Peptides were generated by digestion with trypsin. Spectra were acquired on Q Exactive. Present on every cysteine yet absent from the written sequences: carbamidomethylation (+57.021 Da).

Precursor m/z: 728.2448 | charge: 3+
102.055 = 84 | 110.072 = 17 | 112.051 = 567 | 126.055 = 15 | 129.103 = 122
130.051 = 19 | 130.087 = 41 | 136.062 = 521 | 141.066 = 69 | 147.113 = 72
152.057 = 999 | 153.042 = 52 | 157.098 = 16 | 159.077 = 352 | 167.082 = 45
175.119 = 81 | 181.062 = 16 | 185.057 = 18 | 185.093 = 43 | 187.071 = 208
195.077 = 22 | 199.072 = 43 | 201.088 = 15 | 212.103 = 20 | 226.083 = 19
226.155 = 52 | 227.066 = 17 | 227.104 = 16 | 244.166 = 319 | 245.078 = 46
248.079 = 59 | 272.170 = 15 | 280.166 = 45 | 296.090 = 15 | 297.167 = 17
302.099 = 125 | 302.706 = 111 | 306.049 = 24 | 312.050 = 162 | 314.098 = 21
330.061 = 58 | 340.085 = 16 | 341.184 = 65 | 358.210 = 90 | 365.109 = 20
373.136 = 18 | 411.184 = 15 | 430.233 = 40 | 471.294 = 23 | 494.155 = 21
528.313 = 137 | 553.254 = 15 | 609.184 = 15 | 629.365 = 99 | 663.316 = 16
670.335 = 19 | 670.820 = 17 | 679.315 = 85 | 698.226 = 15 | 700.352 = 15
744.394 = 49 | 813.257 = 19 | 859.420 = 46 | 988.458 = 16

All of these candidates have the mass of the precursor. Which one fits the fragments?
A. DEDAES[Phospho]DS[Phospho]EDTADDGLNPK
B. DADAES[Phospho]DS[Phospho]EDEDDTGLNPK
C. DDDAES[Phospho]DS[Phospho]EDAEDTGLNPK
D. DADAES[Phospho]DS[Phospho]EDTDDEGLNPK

DADAES[Phospho]DS[Phospho]EDEDDTGLNPK, choice B.

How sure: 0.99
Fragment ions: 102.055 = Imm-E, 129.103 = y1-H2O, 130.087 = y1-NH3, 147.113 = y1, 159.077 = a2, 187.071 = b2, 226.155 = y2-H2O, 244.166 = y2, 302.099 = b3, 341.184 = y3-NH3, 358.210 = y3, 373.136 = b4, 471.294 = y4, 528.313 = y5, 629.365 = y6, 744.394 = y7, 859.420 = y8, 988.458 = y9